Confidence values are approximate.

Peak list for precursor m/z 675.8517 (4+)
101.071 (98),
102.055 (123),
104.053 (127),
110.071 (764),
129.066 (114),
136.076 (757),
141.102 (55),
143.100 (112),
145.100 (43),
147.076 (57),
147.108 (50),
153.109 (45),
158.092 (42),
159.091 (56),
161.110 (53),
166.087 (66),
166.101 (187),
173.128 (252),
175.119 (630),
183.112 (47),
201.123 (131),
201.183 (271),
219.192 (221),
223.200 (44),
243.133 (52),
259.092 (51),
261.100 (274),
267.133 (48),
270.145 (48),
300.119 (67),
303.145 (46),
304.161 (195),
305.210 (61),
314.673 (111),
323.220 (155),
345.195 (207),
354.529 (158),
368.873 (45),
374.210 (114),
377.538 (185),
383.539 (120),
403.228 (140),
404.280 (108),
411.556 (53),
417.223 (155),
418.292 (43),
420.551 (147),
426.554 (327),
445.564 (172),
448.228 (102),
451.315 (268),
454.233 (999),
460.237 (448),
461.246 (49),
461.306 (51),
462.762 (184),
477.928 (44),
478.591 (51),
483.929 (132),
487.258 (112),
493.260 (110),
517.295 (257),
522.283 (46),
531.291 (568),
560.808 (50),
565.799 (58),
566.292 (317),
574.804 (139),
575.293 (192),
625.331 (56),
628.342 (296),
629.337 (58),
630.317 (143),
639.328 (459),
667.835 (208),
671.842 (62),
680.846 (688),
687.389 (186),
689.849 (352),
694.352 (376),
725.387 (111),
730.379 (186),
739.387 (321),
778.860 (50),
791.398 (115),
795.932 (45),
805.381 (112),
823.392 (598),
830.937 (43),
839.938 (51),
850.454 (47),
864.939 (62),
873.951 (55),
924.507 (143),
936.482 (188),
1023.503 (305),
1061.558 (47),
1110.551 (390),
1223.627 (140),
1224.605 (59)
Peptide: (itraq8)-RFQTSHSETVLSSLEQYVER
Est. probability: 0.99
Chemical formula: C110[13C]7H186N33[15N]O39; Share of listed intensity explained: 59%; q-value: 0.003; Protein's organism: Ctenopharyngodon idella; Observed mass: 2699.378 Da
Assigned peaks: 175.119 -> y1 +R, 304.161 -> y2 +E, 403.228 -> y3 +V, 566.292 -> y4 +Y, 694.352 -> y5 +Q, 823.392 -> y6 +E, 936.482 -> y7 +L, 1023.503 -> y8 +S, 1110.551 -> y9 +S, 1223.627 -> y10 +L, 461.306 -> b1 +(itraq8)-R, 924.507 -> b5, 462.762 -> b5^2+, 531.291 -> b6^2+ +H, 354.529 -> b6^3+, 574.804 -> b7^2+ +S, 383.539 -> b7^3+, 639.328 -> b8^2+ +E, 426.554 -> b8^3+, 689.849 -> b9^2+ +T, 460.237 -> b9^3+, 739.387 -> b10^2+ +V, 493.260 -> b10^3+, 795.932 -> b11^2+ +L, 158.092 -> y1-NH3, 805.381 -> y6-H2O, 522.283 -> b6-H2O^2+, 565.799 -> b7-H2O^2+, 630.317 -> b8-H2O^2+, 680.846 -> b9-H2O^2+, 730.379 -> b10-H2O^2+, 830.937 -> b12-NH3^2+, 873.951 -> b13-H2O^2+, 173.128 -> internal TV-CO, 183.112 -> internal TV-H2O, 201.123 -> internal TV, 243.133 -> internal LE, 101.071 -> immonium Q, 102.055 -> immonium E, 110.071 -> immonium H, 136.076 -> immonium Y, 305.210 -> cleaved tag

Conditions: Sample: Ctenopharyngodon idella. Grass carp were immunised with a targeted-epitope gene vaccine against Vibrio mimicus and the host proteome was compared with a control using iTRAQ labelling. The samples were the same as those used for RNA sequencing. Protease used: trypsin. For these measurements the instrument was Q Exactive.